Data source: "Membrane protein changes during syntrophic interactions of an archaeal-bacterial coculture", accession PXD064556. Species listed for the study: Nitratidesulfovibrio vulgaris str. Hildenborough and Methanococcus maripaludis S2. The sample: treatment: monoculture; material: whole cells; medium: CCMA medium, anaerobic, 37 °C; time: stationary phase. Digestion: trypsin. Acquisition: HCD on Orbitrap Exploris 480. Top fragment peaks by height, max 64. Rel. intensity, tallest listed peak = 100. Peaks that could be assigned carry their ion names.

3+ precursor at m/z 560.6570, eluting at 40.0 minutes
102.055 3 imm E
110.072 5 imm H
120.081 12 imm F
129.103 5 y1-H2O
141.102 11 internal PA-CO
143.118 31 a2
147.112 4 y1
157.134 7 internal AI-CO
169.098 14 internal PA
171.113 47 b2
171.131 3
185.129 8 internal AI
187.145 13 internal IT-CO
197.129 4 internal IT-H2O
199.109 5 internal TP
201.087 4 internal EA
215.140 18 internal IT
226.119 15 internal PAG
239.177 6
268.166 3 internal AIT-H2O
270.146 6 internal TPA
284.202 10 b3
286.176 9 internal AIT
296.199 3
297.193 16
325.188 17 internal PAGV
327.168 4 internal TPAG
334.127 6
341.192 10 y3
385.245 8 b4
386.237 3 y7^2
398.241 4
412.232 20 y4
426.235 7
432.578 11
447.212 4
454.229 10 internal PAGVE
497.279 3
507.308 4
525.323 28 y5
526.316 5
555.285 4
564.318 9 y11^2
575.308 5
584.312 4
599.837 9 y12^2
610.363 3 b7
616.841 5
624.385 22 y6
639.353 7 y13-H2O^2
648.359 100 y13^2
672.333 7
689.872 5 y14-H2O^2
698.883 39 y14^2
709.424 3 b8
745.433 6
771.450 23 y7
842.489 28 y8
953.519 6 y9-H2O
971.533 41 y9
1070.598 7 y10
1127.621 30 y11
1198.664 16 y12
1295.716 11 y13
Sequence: VAITPAGVEAFVLAGHK - very high
Modified residues: none; Molecular formula: C78H126N20O21; Matched intensity: 87%; Cleavages seen: 14 of 16; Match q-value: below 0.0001; From protein: Alanine dehydrogenase (ald, Q6LX40); Observed mass: 1678.949 Da; Order not shown by the fragments: V1-A2, G15-H16